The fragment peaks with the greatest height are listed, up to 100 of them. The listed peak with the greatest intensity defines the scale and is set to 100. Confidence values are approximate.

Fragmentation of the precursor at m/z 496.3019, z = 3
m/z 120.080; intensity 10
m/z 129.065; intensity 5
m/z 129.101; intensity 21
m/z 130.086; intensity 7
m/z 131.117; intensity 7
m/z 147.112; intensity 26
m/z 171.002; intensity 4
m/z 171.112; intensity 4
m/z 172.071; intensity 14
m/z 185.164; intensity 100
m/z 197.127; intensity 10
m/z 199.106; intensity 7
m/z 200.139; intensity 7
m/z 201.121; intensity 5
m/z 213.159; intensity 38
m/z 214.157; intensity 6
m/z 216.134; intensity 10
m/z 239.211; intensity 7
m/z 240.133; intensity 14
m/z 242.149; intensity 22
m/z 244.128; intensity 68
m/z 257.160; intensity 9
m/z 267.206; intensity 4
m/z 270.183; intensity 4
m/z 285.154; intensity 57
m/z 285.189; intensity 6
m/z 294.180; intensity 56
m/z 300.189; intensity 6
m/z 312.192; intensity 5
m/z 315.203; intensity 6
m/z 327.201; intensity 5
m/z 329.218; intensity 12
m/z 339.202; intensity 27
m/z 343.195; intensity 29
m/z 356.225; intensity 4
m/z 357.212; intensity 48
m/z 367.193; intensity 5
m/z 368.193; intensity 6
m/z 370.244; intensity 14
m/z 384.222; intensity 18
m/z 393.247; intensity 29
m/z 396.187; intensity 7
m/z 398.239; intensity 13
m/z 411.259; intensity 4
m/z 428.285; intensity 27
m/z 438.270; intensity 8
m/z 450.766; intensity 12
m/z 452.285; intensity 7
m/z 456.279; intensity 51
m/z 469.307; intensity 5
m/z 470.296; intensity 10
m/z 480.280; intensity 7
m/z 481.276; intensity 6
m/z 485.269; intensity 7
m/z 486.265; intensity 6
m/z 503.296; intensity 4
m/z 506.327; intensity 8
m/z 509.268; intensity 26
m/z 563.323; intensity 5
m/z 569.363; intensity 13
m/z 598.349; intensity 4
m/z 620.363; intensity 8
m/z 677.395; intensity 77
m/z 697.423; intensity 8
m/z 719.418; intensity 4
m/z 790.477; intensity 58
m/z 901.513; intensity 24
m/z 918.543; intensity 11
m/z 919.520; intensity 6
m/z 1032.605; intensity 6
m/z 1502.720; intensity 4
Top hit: VISGVLQLGNIVFK (very high)
Mods: none; Formula: C70H119N17O18; Precursor mass error: -5.4 ppm; Cleavages seen: 11 of 13; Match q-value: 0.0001; Protein match: Myosin-9 (MYH9, P35579); Neutral mass: 1485.884 Da
Interpreted peaks:
120.080	Imm-F
129.101	y1-H2O+
130.086	y1-NH3+
147.112	y1+
171.112	internal LG
172.071	internal GN
185.164	a2+
197.127	y3++
201.121	internal IS
213.159	b2+
242.149	internal LQ
244.128	internal SGV
285.154	internal LGN
294.180	y2+
300.189	b3+
327.201	internal NIV
329.218	a4+
339.202	y6++
357.212	b4+
384.222	internal GNIV
393.247	y3+
398.239	internal GVLQ
428.285	a5+
438.270	b5-H2O+
456.279	b5+
506.327	y4+
569.363	b6+
677.395	y6+
697.423	b7+
790.477	y7+
901.513	y8-NH3+
918.543	y8+

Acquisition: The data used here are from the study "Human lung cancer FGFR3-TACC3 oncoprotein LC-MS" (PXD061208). Taxon: Homo sapiens. Sample conditions: strain: A549; material: cell lysate immunoprecipitate; genotype: FGFR3 overexpression; extract: anti-FLAG immunoprecipitation. Protease used: trypsin. MS/MS on Orbitrap Exploris 480, fragmentation by HCD.